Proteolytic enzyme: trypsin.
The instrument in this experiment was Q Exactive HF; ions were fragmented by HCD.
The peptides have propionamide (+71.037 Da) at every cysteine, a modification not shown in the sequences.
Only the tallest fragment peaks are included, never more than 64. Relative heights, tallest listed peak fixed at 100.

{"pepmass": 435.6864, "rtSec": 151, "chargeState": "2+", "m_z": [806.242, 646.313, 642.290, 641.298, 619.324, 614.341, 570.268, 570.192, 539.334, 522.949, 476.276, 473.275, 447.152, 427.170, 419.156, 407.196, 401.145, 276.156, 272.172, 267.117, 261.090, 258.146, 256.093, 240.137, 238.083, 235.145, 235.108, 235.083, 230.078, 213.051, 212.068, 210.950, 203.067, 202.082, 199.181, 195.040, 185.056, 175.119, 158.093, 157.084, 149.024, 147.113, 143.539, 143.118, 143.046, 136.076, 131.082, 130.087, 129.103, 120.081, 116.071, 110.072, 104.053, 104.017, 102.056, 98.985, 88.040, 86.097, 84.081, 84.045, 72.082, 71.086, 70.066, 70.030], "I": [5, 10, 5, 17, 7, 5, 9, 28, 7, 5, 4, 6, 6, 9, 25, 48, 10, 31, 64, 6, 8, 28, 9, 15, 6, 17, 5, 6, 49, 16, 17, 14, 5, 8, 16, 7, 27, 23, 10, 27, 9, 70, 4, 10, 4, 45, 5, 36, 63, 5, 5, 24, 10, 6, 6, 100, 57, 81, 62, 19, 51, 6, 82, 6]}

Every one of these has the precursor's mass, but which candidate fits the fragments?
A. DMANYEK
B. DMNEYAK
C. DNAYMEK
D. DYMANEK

DNAYMEK (C). b and y ions matched to peaks: 2 for A, 1 for B, 5 for C and 2 for D.

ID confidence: very strong, 99%
Assigned peaks: 84.05 (immonium E-H2O) | 84.08 (immonium K-NH3) | 88.04 (a(1)) | 102.06 (immonium E) | 104.05 (immonium M) | 129.10 (y(1)-H2O) | 130.09 (y(1)-NH3) | 136.08 (immonium Y) | 147.11 (y(1)) | 202.08 (a(2)) | 212.07 (b(2)-H2O) | 213.05 (b(2)-NH3) | 230.08 (b(2)) | 258.15 (y(2)-H2O) | 276.16 (y(2)) | 407.20 (y(3)) | 427.17 (prec-NH3²⁺) | 447.15 (b(4)-NH3) | 641.30 (y(5))